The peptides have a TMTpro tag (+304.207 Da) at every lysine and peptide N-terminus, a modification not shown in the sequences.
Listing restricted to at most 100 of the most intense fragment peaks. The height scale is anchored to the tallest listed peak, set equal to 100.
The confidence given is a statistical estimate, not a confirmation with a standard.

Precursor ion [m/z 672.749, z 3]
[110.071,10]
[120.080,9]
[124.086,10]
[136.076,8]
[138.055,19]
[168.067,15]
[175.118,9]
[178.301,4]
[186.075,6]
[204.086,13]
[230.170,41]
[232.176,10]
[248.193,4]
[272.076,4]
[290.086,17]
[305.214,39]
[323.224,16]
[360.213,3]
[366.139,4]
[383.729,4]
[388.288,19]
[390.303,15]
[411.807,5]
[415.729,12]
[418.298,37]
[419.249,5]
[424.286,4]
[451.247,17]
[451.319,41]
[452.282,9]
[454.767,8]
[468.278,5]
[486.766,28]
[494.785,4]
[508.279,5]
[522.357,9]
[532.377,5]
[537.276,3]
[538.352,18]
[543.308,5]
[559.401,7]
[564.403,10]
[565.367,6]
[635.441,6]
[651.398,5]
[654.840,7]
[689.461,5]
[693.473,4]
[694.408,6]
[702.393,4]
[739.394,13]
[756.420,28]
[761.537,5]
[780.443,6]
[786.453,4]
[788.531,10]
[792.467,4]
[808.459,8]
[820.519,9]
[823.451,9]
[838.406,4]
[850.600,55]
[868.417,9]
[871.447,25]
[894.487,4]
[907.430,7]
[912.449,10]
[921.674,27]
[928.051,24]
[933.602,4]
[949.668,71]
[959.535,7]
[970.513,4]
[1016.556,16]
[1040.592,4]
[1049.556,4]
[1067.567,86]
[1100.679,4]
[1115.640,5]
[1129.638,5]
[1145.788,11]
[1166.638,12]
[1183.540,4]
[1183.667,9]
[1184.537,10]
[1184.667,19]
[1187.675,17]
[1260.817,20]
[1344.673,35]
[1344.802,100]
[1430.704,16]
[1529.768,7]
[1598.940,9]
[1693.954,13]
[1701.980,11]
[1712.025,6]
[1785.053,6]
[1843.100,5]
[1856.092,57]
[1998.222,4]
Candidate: IKVPVDW(diox)SK
Match confidence: 90%
Close rivals: n/a
Molecular formula: C75[13C]21H157N15[15N]6O24
Calculated monoisotopic mass: 2015.2237 Da
Matched intensity: 37%
Protein match: Plastin-3 (Pls3, Q99K51)
Position in protein: 436-444
Observed mass: 2015.225 Da
Order taken from the database: none
Annotation:
451.32: y(1)
538.35: y(2)
756.42: y(3)
871.45: y(4)
970.51: y(5)
1067.57: y(6)
1166.64: y(7)
1598.94: y(8)
418.30: b(1)
850.60: b(2)
949.67: b(3)
1145.79: b(5)
1260.82: b(6)
739.39: y(3)-NH3
1049.56: y(6)-H2O
390.30: a(1)
921.67: a(3)
305.21: cleaved tag

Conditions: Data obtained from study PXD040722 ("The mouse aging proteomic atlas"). The sample comes from Mus musculus. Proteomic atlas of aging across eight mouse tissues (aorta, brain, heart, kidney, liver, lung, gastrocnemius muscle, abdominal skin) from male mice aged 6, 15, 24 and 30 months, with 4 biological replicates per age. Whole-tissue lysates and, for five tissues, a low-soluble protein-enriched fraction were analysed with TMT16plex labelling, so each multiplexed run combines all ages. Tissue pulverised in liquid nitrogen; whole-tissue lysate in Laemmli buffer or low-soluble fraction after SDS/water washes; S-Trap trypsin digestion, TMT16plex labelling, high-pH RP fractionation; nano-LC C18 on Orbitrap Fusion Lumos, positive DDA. Sample details: strain: C57BL/6J; genotype: wild type; mixed in run: ages 6, 15, 24 and 30 months. Protease: trypsin. Data acquired on Orbitrap Fusion Lumos.